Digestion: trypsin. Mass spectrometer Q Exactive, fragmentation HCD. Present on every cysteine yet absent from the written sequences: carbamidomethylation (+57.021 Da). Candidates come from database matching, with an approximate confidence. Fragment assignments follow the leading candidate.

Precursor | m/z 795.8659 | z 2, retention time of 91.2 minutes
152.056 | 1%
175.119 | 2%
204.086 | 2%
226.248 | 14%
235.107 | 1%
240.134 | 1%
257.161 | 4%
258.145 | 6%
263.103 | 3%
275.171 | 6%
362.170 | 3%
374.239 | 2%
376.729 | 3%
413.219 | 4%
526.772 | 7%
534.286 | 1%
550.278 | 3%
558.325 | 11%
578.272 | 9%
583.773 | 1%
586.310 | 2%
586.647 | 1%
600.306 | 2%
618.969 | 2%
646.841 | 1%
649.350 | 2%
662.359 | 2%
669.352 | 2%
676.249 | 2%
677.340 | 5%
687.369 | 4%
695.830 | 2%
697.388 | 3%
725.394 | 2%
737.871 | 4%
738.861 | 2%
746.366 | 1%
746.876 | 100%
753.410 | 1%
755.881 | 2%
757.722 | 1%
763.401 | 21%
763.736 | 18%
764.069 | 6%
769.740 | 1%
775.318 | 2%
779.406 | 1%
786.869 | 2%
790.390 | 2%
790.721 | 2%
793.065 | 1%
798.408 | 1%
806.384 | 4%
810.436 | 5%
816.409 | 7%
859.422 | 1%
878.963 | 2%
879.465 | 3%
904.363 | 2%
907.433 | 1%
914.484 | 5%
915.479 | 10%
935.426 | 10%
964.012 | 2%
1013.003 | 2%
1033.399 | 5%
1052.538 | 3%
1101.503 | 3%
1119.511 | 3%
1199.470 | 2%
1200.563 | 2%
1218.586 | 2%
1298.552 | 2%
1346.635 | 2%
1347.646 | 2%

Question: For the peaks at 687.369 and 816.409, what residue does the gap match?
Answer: The peaks are 129.040 apart, matching glutamate (E) with residue mass 129.043.

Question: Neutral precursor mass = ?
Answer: The neutral mass is 1589.717 Da, from (m/z − 1.00728) × 2.

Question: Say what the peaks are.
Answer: 257.161 (y2-H2O) | 258.145 (y2-NH3) | 275.171 (y2) | 374.239 (y3) | 526.772 (y9²⁺) | 558.325 (y5) | 578.272 (b5-H3PO4) | 600.306 (y10²⁺) | 669.352 (y6-H2O) | 676.249 (b5) | 677.340 (b6-H3PO4) | 687.369 (y6) | 746.876 (precursor-H3PO4²⁺) | 775.318 (b6) | 806.384 (b7-H3PO4) | 816.409 (y7) | 904.363 (b7) | 915.479 (y8) | 935.426 (b8-H3PO4) | 1033.399 (b8) | 1052.538 (y9) | 1119.511 (b10-H3PO4) | 1199.470 (b10-H2O) | 1218.586 (b11-H3PO4) | 1298.552 (b11-H2O) | 1346.635 (b12-H3PO4) | 1347.646 (b12-H3PO4 M+1)

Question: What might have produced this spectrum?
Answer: (-17.03)-QLS(+79.97)FHVEEPSVQK (high)

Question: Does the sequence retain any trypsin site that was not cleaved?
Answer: None present.

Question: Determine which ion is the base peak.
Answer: That's precursor-H3PO4²⁺ at m/z 746.876, in other words the whole peptide after loss of phosphoric acid.

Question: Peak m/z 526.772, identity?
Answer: You are looking at y9²⁺ at m/z 526.772, which corresponds to the last 9 residues (HVEEPSVQK), charge 2+.